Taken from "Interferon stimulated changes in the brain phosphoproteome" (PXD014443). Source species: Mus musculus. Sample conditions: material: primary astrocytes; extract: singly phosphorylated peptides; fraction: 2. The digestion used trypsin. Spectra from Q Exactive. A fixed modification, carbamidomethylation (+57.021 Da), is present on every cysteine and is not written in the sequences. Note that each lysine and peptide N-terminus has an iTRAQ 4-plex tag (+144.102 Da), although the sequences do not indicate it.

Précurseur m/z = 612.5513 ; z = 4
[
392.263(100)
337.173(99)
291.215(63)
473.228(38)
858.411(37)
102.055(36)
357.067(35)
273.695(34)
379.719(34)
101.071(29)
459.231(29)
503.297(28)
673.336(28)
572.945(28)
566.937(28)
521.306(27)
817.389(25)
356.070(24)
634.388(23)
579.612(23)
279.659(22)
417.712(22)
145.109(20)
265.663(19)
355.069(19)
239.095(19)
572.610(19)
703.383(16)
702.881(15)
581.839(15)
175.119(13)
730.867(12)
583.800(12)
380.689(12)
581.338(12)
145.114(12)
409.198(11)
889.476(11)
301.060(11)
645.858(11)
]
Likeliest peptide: RQEDSGQNEKAS(+79.97)DLETK
How sure: secure, 99%
Elemental formula: C88[13C]9H164N28[15N]3O40P
Monoisotopic mass: 2446.1702 Da
Intensity explained: 65%
Backbone bonds with an ion: 10 of 16
Source protein: Coilin (Coil, Q5SU73)
Location: 135-151
Taxon: Mus musculus
Order taken from the database: R1-E3, N8-K10, A11-D13
Peaks accounted for: y1 (291.215); y2 (392.263); y3 (521.306); y4 (634.388); b3(2+) (279.659); b4 (673.336); b4(2+) (337.173); b5(2+) (380.689); b6 (817.389); b6(2+) (409.198); b7(2+) (473.228); b10(2+) (730.867); y3-H2O (503.297); y7-H3PO4 (889.476); y8-H3PO4(2+) (581.338); y9-H3PO4(2+) (645.858); y10-H3PO4(2+) (702.881); b13-H3PO4(2+) (858.411); imm. Q (101.071); imm. E (102.055); whole tag (145.109); y8-H3PO4(2+)+i (581.839); y10-H3PO4(2+)+i (703.383)